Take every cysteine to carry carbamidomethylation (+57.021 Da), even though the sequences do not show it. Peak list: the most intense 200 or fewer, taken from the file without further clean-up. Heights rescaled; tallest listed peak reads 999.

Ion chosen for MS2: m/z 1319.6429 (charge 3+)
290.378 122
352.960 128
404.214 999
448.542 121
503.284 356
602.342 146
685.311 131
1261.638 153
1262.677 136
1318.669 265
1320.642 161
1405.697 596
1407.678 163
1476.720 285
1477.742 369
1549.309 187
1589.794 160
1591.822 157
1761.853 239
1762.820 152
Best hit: MSQRVDNLCNSGTNAIATAYSLIASGLCDSALVVGAEK
Assignment confidence: weak, 60%
Not ruled out: something unlisted [weak, 40%]
Precursor neutral mass: 3955.907 Da
Ions assigned:
m/z 404.214: y4+
m/z 503.284: y5+
m/z 602.342: y6+
m/z 1261.638: y12+
m/z 1405.697: y14+
m/z 1476.720: y15+
m/z 1589.794: y16+

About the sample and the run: Organism of origin: Nitrososphaera viennensis EN76. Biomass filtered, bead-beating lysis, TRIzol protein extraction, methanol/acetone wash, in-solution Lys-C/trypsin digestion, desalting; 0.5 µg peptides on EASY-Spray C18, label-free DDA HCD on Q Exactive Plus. The sample: strain: EN76; material: cells; treatment: copper limitation (TETA chelator); time: 13 days; extract: TRIzol protein extract. Enzyme: trypsin. The instrument used was Q Exactive Plus. Processing: isotope clusters collapsed and converted to charge 1; other peaks left as measured.